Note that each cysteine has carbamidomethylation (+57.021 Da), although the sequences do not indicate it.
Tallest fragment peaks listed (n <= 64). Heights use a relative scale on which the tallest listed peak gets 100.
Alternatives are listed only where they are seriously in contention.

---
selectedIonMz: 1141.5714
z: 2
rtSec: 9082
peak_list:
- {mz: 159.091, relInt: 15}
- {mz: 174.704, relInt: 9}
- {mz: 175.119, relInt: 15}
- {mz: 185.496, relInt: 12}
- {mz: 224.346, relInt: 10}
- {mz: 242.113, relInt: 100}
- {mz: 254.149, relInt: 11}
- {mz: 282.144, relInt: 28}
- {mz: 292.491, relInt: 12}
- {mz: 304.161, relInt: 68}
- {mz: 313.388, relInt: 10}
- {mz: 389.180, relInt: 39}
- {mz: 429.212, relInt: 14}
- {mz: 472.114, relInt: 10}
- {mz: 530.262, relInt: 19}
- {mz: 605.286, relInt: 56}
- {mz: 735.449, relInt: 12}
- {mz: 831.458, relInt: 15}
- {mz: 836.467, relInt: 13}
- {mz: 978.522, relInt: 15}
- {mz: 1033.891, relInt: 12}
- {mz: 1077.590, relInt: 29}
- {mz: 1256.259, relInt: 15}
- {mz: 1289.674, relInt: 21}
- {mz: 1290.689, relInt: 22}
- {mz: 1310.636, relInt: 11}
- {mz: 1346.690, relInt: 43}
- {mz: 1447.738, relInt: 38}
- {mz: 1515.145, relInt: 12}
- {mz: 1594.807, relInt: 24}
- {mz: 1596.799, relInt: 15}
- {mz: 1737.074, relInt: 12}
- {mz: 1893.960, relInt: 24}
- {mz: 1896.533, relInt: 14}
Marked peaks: 175.119 y1 +R; 304.161 y2 +E; 605.286 y5 +SVD; 831.458 y7 +LI; 978.522 y8 +F; 1077.590 y9 +V; 1289.674 y11 +PD; 1346.690 y12 +G; 1447.738 y13 +T; 1594.807 y14 +F; 1893.960 y17 +PTT; 242.113 b2 +(ac)-AQ; 389.180 b3 +F
Peptide: (ac)-AQFPTTFTGPDVFLISVDER
Confidence in the match: 99%
Modifications: acetylation on the N-terminus | Monoisotopic mass: 2281.1267 Da | Precursor mass error: +0.7 ppm | Share of listed intensity explained: 63% | Bonds covered: 12 of 19 | Species: Dicentrarchus labrax | Observed mass: 2281.128 Da | Order not shown by the fragments: A1-Q2, P4-T6, P10-D11, S16-D18

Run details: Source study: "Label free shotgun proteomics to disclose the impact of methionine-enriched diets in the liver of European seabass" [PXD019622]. Taxon: Dicentrarchus labrax. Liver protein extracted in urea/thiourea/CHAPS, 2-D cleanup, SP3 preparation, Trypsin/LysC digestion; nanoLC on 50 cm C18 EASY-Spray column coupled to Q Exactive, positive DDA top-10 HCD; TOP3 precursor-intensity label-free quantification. Recorded for this sample: material: liver; time: 85 days of feeding. Proteins were cut into peptides with trypsin. Measurements were performed with Q Exactive as the instrument.